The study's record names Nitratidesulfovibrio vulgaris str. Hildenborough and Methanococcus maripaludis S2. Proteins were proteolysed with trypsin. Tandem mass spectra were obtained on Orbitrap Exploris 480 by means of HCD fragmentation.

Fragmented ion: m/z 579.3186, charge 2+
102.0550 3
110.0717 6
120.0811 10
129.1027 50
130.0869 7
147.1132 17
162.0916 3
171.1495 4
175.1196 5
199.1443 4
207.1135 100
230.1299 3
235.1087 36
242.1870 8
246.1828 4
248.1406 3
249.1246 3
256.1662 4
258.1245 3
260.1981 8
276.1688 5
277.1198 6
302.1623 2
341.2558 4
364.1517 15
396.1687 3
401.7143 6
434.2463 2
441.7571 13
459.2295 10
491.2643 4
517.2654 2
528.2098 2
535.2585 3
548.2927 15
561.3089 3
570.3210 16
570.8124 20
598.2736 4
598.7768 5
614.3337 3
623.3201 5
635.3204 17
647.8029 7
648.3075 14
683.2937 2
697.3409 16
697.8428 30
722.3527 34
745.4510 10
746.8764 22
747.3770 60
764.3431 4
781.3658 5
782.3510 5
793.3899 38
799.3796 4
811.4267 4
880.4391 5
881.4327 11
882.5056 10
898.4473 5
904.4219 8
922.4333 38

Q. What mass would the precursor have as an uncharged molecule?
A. Using (m/z − 1.00728) × 2, the mass is 1156.623 Da.

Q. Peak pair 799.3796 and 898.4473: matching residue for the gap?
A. It works out to 99.0677, which fits valine (V) (residue mass 99.0684).

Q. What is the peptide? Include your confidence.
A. QFHGETVVIK (0.90)

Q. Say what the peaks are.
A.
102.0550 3 immonium E
110.0717 6 immonium H
120.0811 10 immonium F
129.1027 50 y1-H2O
130.0869 7 y1-NH3
147.1132 17 y1
162.0916 3 ?
171.1495 4 ?
175.1196 5 ?
199.1443 4 ?
207.1135 100 ?
230.1299 3 ?
235.1087 36 ?
242.1870 8 y2-H2O
246.1828 4 ?
248.1406 3 a2
249.1246 3 ?
256.1662 4 ?
258.1245 3 b2-H2O
260.1981 8 y2
276.1688 5 ?
277.1198 6 ?
302.1623 2 ?
341.2558 4 y3-H2O
364.1517 15 ?
396.1687 3 b3-NH3
401.7143 6 ?
434.2463 2 ?
441.7571 13 y8 2+
459.2295 10 ?
491.2643 4 ?
517.2654 2 ?
528.2098 2 ?
535.2585 3 ?
548.2927 15 ?
561.3089 3 ?
570.3210 16 prec-H2O 2+
570.8124 20 prec-NH3 2+
598.2736 4 ?
598.7768 5 ?
614.3337 3 ?
623.3201 5 ?
635.3204 17 ?
647.8029 7 ?
648.3075 14 ?
683.2937 2 ?
697.3409 16 ?
697.8428 30 ?
722.3527 34 ?
745.4510 10 y7
746.8764 22 ?
747.3770 60 ?
764.3431 4 ?
781.3658 5 b7-H2O
782.3510 5 b7-NH3
793.3899 38 ?
799.3796 4 b7
811.4267 4 ?
880.4391 5 b8-H2O
881.4327 11 ?
882.5056 10 y8
898.4473 5 b8
904.4219 8 ?
922.4333 38 ?
Likely also present: SFEASSGGGMVK (2+, m/z 578.77): b2 235.1087, y2 246.1828, b3 364.1517, y4 434.2463, y5 491.2643, y6 548.2927, y7 635.3204, y8 722.3527, y9 793.3899, y10 922.4333